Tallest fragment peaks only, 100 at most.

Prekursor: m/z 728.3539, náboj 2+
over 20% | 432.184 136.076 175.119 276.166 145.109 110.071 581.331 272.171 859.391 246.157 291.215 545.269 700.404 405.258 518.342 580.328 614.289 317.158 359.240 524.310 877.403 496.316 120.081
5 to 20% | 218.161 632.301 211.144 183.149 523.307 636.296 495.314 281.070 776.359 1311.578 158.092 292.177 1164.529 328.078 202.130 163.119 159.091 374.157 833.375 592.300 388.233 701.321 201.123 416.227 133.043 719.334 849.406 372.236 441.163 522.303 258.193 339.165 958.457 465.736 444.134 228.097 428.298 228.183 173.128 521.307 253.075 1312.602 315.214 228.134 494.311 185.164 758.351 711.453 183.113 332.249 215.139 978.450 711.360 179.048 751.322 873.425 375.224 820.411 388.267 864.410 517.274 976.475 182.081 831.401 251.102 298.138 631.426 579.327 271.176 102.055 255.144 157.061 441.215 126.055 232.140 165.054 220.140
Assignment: [iTRAQ4plex]-FWNLDSASDTR (99%)
Modifications: an iTRAQ 4-plex tag on the N-terminus
Calculated monoisotopic mass: 1454.6912 Da
Bond coverage: 7 of 10
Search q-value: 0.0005
From protein: WD repeat-containing protein 62 (Wdr62, Q3U3T8)
Protein positions: 439-449
Organism: Mus musculus
Neutral mass: 1454.693 Da
Residues whose order the peaks leave open: S6-D9
Labelled peaks: y1 at 175.119 | y2 at 276.166 | y6 at 636.296 | y7 at 751.322 | y8 at 864.410 | y9 at 978.450 | y10 at 1164.529 | b1 at 292.177 | b3 at 592.300 | b5 at 820.411 | y1-NH3 at 158.092 | imm F at 120.081 | imm W at 159.091 | tag ion at 145.109

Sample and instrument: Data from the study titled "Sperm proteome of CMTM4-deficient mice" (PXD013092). Origin (species): Mus musculus. Experimental condition: material: sperm; itraq mix: Cmtm4 knockout and wild type. Proteolysis was carried out with trypsin. The spectra were recorded on Q Exactive.